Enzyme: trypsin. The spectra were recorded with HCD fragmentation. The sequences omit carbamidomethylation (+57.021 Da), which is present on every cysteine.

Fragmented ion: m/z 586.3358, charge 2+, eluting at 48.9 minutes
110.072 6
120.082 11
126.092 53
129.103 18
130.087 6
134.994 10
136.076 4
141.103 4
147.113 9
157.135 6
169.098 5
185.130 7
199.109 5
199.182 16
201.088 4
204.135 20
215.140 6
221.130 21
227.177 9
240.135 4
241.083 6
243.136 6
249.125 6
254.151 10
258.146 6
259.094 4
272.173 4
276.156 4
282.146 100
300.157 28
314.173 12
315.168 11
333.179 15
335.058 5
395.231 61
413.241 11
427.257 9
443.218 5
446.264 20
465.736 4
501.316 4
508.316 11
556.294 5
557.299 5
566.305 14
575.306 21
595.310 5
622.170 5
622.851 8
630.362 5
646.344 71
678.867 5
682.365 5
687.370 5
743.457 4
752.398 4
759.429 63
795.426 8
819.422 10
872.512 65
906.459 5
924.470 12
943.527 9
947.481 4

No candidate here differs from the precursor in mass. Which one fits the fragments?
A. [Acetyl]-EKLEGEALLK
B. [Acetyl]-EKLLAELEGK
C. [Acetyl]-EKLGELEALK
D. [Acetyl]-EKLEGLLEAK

B.

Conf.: 0.90
Other candidates: EK[Acetyl]LLAELEGK (0.10)
Identified fragments under the best match: y1-H2O+ at 129.103; y1-NH3+ at 130.087; y1+ at 147.113; int. LA-CO at 157.135; int. LA at 185.130; int. LL-CO at 199.182; int. AE at 201.088; y2+ at 204.135; int. EL-CO at 215.140; int. LL at 227.177; int. EL at 243.136; b2-H2O+ at 282.146; b2+ at 300.157; int. LAE at 314.173; y3-H2O+ at 315.168; y3+ at 333.179; b3-H2O+ at 395.231; b3+ at 413.241; int. LLAE at 427.257; int. AELE at 443.218; y4+ at 446.264; b4-H2O+ at 508.316; y5-H2O+ at 557.299; y5+ at 575.306; y6+ at 646.344; y7+ at 759.429; y8+ at 872.512